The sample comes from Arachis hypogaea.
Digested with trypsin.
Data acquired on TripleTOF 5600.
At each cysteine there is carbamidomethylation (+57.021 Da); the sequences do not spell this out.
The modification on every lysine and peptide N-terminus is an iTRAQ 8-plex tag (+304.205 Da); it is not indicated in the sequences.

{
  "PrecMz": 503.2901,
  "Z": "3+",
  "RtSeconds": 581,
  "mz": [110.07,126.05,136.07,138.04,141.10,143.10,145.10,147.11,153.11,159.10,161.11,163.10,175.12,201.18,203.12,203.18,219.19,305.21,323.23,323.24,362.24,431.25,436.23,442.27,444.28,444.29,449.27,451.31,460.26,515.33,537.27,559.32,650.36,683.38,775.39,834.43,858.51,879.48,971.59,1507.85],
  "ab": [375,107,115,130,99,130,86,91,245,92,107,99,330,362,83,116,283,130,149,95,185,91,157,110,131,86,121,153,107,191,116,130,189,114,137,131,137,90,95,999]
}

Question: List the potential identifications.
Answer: RAPAGTLTFNR - confident, 99%

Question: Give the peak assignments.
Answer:
- y1, 175.12
- y3, 436.23
- y4, 537.27
- y5, 650.36
- y8, 879.48
- b6, 858.51
- b7, 971.59
- b2-NH3, 515.33
- prec, 1507.85